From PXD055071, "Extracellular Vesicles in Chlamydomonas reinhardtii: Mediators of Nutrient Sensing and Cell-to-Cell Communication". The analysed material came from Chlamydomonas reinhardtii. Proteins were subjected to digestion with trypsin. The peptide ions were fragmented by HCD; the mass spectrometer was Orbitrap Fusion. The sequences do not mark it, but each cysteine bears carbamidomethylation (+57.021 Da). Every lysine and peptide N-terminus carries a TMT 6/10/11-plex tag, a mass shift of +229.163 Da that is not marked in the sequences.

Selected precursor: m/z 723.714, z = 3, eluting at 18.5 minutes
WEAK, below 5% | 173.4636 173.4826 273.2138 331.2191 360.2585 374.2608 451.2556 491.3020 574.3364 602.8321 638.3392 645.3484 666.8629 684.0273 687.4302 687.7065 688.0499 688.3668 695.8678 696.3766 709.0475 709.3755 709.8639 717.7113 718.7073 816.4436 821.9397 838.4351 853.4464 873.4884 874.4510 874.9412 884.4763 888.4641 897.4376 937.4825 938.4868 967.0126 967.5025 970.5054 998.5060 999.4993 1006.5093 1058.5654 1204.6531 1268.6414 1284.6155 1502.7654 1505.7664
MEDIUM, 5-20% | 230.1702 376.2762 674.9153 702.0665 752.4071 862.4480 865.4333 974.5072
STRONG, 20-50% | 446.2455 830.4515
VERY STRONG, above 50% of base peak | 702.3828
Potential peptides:
- TDPTTRPSFGEIM[Oxidation]DK | 0.99
PTMs: oxidation on M13 | Molecular formula: C88[13C]8H155N21[15N]2O31S | Theoretical neutral mass: 2168.1189 Da | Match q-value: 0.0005 | Protein: Protein kinase domain-containing protein (CHLRE_02g117050v5, A0A2K3E3D1) | Location: 1515-1529 | Measured neutral mass: 2168.120 Da
Explained peaks: y1 = 376.2762, y2 = 491.3020, y3 = 638.3392, y6 = 937.4825, y9 = 1268.6414, y13 2+ = 862.4480, b1 = 331.2191, b2 = 446.2455, b6 2+ = 451.2556, b10 2+ = 645.3484, b11 2+ = 709.8639, b14 2+ = 897.4376, y3-CH4SO = 574.3364, y6-CH4SO = 873.4884, y13-CH4SO 2+ = 830.4515, y13-H2O 2+ = 853.4464, b6-NH3 = 884.4763, parent-CH4SO 3+ = 702.3828, parent-H2O 3+ = 717.7113, intact tag = 230.1702